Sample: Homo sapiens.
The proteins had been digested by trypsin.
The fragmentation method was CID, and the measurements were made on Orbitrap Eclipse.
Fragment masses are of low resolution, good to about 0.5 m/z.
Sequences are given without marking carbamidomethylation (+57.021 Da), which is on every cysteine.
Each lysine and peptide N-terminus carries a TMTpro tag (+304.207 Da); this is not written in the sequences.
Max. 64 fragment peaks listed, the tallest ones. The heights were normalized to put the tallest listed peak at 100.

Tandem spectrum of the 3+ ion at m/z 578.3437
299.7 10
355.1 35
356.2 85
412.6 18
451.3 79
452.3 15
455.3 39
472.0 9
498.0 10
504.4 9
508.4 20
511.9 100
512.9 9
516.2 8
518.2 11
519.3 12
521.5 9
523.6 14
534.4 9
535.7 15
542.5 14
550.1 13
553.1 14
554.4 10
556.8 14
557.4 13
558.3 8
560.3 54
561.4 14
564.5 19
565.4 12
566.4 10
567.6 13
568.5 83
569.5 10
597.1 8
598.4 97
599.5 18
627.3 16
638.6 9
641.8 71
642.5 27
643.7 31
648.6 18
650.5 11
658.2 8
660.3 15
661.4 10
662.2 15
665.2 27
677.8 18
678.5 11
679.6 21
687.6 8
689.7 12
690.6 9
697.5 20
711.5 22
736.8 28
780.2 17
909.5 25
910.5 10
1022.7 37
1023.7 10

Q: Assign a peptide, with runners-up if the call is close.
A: ESQPYLFIK
Confidence: strong
Close rivals: EYLLSFPAGK - very weak
Different peptides fit this precursor.

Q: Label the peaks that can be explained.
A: {"451.3": "y1", "452.3": "y1 M+1", "455.3": "b5^2+", "511.9": "b6^2+", "564.5": "y2", "641.8": "b8^2+", "650.5": "y8^2+", "711.5": "y3", "909.5": "b5", "910.5": "b5 M+1", "1022.7": "b6", "1023.7": "b6 M+1"}

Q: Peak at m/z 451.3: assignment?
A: m/z 451.3: y1, the last residue (K), charge 1+.